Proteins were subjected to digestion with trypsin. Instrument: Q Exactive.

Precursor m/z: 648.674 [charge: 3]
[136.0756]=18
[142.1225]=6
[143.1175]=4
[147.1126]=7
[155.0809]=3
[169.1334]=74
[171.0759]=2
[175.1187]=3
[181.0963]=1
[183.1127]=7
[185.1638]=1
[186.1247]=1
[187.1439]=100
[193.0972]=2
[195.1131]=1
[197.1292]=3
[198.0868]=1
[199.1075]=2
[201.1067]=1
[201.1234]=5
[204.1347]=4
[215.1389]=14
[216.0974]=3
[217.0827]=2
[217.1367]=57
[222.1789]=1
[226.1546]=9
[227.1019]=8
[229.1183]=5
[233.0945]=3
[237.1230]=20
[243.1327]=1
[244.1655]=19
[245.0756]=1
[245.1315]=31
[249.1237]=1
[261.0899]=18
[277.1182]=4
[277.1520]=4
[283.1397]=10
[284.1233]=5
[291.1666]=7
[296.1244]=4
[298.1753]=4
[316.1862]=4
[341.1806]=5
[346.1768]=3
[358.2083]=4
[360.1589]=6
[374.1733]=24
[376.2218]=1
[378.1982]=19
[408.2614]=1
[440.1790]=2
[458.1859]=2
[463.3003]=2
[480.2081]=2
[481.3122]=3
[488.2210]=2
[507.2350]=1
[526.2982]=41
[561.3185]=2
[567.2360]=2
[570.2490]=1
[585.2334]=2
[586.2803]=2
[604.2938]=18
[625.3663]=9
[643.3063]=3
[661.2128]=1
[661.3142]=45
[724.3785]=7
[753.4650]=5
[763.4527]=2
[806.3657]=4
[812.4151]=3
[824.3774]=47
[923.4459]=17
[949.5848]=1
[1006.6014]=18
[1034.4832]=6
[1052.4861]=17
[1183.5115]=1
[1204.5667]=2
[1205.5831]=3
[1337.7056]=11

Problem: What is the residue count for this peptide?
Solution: A total of 18 residues.

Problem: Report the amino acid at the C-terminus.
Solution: K, that is, lysine.

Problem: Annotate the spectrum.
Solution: 187.1439 (a(2)) | 526.2982 (y(5)) | 244.1655 (y(2)) | 1006.6014 (y(10)) | 136.0756 (Imm-Y) | 215.1389 (b(2)) | 1337.7056 (y(13)) | 283.1397 (internal PAN) | 625.3663 (y(6)) | 226.1546 (y(2)-H2O) | 147.1126 (y(1)) | 724.3785 (y(14)-H2O++) | 753.4650 (y(7)) | 341.1806 (y(3)-NH3) | 298.1753 (b(3)-H2O) | 358.2083 (y(3)) | 316.1862 (b(3)) | 197.1292 (b(2)-H2O) | 561.3185 (y(11)++) | 480.2081 (internal TYQS) | 949.5848 (y(9))

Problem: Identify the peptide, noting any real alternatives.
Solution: TITYQSEDGPVKVPANPK (99%)
Probably co-isolated: IMEVYGPESSGK, charge 2, m/z 648.81; its peaks: 204.1347 (y(2)) | 245.1315 (b(2)) | 291.1666 (y(3)) | 374.1733 (b(3)) | 378.1982 (y(4)) | 604.2938 (y(6)) | 661.3142 (y(7)) | 824.3774 (y(8)) | 923.4459 (y(9)) | 1052.4861 (y(10))